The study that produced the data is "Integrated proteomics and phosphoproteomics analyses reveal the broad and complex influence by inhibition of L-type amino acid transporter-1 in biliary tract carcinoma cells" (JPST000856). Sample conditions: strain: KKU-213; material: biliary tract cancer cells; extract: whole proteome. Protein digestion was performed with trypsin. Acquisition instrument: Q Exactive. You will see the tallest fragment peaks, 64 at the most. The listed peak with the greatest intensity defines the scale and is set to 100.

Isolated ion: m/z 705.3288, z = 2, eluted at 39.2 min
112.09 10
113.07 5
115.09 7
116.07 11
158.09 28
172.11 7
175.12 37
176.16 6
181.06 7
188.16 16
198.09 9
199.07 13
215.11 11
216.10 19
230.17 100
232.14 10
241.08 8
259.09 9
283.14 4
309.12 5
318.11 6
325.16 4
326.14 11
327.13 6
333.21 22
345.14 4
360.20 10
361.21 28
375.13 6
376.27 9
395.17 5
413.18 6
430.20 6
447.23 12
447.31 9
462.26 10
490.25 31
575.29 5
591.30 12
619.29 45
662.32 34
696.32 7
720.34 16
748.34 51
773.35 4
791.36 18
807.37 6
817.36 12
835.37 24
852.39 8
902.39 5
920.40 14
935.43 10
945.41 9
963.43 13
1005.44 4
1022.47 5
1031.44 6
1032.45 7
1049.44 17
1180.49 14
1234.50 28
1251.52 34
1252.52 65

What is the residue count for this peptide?
A total of 10 residues.

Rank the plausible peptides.
[TMT6plex]-MEEESQSQGR
Posterior probability: 0.99

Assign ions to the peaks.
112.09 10 immonium R-NH3
113.07 5 unassigned
115.09 7 unassigned
116.07 11 unassigned
158.09 28 y1-NH3
172.11 7 unassigned
175.12 37 y1
176.16 6 unassigned
181.06 7 unassigned
188.16 16 unassigned
198.09 9 internal SQ-H2O
199.07 13 unassigned
215.11 11 y2-NH3
216.10 19 internal SQ
230.17 100 tag ion
232.14 10 y2
241.08 8 internal EE-H2O
259.09 9 internal EE
283.14 4 unassigned
309.12 5 unassigned
318.11 6 unassigned
325.16 4 unassigned
326.14 11 unassigned
327.13 6 internal ESQ-H2O
333.21 22 a1
345.14 4 internal ESQ
360.20 10 y3
361.21 28 b1
375.13 6 unassigned
376.27 9 unassigned
395.17 5 unassigned
413.18 6 unassigned
430.20 6 y4-NH3
447.23 12 y4
447.31 9 unassigned
462.26 10 a2
490.25 31 b2
575.29 5 y5
591.30 12 a3
619.29 45 b3
662.32 34 y6
696.32 7 precursor-H2O^2
720.34 16 a4
748.34 51 b4
773.35 4 y7-H2O
791.36 18 y7
807.37 6 a5
817.36 12 b5-H2O
835.37 24 b5
852.39 8 unassigned
902.39 5 y8-H2O
920.40 14 y8
935.43 10 a6
945.41 9 b6-H2O
963.43 13 b6
1005.44 4 unassigned
1022.47 5 unassigned
1031.44 6 y9-H2O
1032.45 7 b7-H2O
1049.44 17 y9
1180.49 14 unassigned
1234.50 28 unassigned
1251.52 34 unassigned
1252.52 65 unassigned

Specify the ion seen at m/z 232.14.
m/z 232.14 is due to y2, that is, the last 2 residues (GR), charge 1+.